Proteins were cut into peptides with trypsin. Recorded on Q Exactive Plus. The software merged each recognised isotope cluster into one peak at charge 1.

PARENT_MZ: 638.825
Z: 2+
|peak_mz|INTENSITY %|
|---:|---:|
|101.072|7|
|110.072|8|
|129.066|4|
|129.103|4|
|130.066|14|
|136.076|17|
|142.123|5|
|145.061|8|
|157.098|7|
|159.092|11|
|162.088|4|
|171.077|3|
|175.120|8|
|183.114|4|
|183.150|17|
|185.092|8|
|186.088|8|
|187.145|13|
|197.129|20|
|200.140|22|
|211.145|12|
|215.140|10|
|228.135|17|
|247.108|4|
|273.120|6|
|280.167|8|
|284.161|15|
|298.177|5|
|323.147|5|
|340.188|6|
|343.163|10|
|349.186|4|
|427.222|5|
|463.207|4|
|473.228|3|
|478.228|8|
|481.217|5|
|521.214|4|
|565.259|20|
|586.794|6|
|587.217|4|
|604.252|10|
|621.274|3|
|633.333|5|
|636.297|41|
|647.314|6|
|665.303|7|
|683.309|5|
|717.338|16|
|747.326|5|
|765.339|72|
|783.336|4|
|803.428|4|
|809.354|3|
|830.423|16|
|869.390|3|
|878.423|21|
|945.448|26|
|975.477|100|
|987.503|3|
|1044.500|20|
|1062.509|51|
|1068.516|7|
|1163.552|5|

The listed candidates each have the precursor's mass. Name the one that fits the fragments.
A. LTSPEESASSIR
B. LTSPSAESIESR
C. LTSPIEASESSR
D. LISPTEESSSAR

Choice C (LTSPIEASESSR). Per candidate, the matched b and y ions number 6 for A, 6 for B, 11 for C and 4 for D.

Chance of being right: 99%
Marked peaks: int. SP-CO at 157.10, y1 at 175.12, int. PI-CO at 183.15, int. SP at 185.09, a2 at 187.15, b2-H2O at 197.13, int. PI at 211.15, b2 at 215.14, int. SPI-H2O at 280.17, b3-H2O at 284.16, int. SPI at 298.18, int. PIE at 340.19, y3 at 349.19, int. SPIE at 427.22, y4 at 478.23, y5 at 565.26, y6 at 636.30, y7-H2O at 747.33, y7 at 765.34, y8 at 878.42, y9 at 975.48, y10-H2O at 1044.50, y10 at 1062.51, y11 at 1163.55